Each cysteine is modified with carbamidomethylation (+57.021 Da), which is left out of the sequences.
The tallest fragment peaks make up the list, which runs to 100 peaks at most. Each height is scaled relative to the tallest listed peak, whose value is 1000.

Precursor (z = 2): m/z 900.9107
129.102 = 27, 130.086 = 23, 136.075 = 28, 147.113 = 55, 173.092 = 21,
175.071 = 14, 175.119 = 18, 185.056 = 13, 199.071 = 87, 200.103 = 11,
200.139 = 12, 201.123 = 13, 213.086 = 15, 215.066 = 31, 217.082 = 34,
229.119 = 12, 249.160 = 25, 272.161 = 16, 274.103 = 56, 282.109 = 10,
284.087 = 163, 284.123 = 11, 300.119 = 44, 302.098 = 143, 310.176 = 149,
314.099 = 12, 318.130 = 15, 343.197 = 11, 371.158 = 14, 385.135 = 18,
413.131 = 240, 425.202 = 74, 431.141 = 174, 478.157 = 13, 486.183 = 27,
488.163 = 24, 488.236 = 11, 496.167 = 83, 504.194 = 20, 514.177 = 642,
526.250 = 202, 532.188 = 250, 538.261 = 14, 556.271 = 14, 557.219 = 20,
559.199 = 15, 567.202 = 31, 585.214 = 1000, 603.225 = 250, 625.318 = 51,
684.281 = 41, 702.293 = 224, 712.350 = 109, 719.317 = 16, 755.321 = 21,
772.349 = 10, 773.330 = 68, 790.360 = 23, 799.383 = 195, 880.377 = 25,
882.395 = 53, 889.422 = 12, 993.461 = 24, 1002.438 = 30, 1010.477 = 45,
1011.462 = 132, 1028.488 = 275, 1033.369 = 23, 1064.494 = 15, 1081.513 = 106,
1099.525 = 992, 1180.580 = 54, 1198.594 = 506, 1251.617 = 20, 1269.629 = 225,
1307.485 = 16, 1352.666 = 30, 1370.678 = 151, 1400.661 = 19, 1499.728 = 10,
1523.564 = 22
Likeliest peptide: [Acetyl]-GDSETAVAQTSSVTDYK (0.99)
Modified residues: acetylation on the N-terminus; Intensity explained: 91%; Backbone bonds with an ion: 14 of 16; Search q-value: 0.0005; Observed mass: 1799.807 Da; Residues whose order the peaks leave open: G1-D2, Q9-T10
What each peak is:
y1+: 147.11
y2+: 310.18
y3+: 425.20
y4+: 526.25
y5+: 625.32
y6+: 712.35
y7+: 799.38
y9+: 1028.49
y10+: 1099.53
y11+: 1198.59
y12+: 1269.63
y13+: 1370.68
y14+: 1499.73
b2+: 215.07
b3+: 302.10
b4+: 431.14
b5+: 532.19
b6+: 603.23
b7+: 702.29
b8+: 773.33
b10+: 1002.44
y1-H2O+: 129.10
y1-NH3+: 130.09
y9-H2O+: 1010.48
y9-NH3+: 1011.46
y10-H2O+: 1081.51
y11-H2O+: 1180.58
y12-H2O+: 1251.62
y13-H2O+: 1352.67
b3-H2O+: 284.09
b4-H2O+: 413.13
b5-H2O+: 514.18
b6-H2O+: 585.21
b7-H2O+: 684.28
b8-H2O+: 755.32
a3+: 274.10
a5+: 504.19
TA internal: 173.09
SS internal: 175.07
SE-H2O internal: 199.07
AQ internal: 200.10
VT internal: 201.12
SE internal: 217.08
TAV internal: 272.16
SET-H2O internal: 300.12
SET internal: 318.13
TAVA internal: 343.20
imm Y: 136.08

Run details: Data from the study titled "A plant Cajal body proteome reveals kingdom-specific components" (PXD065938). Sample: Nicotiana benthamiana. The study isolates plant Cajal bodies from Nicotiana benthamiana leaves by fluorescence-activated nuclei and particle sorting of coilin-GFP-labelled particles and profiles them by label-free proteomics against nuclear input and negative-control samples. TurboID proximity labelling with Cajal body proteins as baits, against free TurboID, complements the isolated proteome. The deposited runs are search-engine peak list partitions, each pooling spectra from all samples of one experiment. Conditions of this sample: material: leaf nuclear fractions and isolated Cajal bodies; extract: fluorescence-activated sorted nuclei and particles, crosslink reversed; method: label-free, Orbitrap Exploris 480, top20 HCD; pooled peak list. The digesting enzyme was trypsin. The software merged each recognised isotope cluster into one peak at charge 1.